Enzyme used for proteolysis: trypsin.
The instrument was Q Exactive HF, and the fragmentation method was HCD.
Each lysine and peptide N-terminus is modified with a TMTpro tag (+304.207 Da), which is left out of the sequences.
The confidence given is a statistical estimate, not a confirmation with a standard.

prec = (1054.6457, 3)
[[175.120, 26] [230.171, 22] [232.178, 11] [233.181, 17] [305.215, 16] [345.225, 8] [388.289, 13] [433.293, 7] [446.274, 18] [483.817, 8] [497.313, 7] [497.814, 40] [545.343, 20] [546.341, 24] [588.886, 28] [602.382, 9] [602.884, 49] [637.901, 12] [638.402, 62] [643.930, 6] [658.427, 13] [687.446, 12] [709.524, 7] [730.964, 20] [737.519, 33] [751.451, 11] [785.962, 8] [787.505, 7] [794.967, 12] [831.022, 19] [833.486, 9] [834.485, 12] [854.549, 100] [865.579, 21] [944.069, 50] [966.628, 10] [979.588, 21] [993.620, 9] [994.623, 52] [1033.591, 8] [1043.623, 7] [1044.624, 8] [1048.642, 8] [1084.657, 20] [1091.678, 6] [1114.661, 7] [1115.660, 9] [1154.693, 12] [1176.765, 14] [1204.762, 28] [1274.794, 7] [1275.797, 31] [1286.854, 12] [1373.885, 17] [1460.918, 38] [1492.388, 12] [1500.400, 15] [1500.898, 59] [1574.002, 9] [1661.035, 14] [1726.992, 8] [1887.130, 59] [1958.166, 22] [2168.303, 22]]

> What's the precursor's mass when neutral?
(m/z − 1.00728) × 3 = 3160.915 Da.

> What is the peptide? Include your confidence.
* KQEPIAPESISSKPVIVTGLR (very strong, 99%)

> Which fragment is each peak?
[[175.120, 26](y1) [230.171, 22](?) [232.178, 11](?) [233.181, 17](?) [305.215, 16](intact tag) [345.225, 8](y3) [388.289, 13](?) [433.293, 7](b2^2) [446.274, 18](y4) [483.817, 8](?) [497.313, 7](?) [497.814, 40](b3^2) [545.343, 20](y5) [546.341, 24](b4^2) [588.886, 28](?) [602.382, 9](?) [602.884, 49](b5^2) [637.901, 12](?) [638.402, 62](b6^2) [643.930, 6](y9^2) [658.427, 13](y6) [687.446, 12](y10^2) [709.524, 7](a1) [730.964, 20](y11^2) [737.519, 33](b1) [751.451, 11](b8^2) [785.962, 8](b9-H2O^2) [787.505, 7](y12^2) [794.967, 12](b9^2) [831.022, 19](y13^2) [833.486, 9](?) [834.485, 12](?) [854.549, 100](y8) [865.579, 21](b2) [944.069, 50](y15^2) [966.628, 10](a3) [979.588, 21](y16^2) [993.620, 9](?) [994.623, 52](b3) [1033.591, 8](?) [1043.623, 7](?) [1044.624, 8](?) [1048.642, 8](precursor-H2O^3) [1084.657, 20](y18^2) [1091.678, 6](b4) [1114.661, 7](?) [1115.660, 9](?) [1154.693, 12](b13^2) [1176.765, 14](a5) [1204.762, 28](b5) [1274.794, 7](?) [1275.797, 31](b6) [1286.854, 12](y9) [1373.885, 17](y10) [1460.918, 38](y11) [1492.388, 12](?) [1500.400, 15](?) [1500.898, 59](?) [1574.002, 9](y12) [1661.035, 14](y13) [1726.992, 8](?) [1887.130, 59](y15) [1958.166, 22](y16) [2168.303, 22](y18)]

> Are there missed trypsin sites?
1, namely after K1.

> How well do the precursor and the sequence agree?
With a calculated m/z of 1054.6408, the error comes to +4.7 ppm.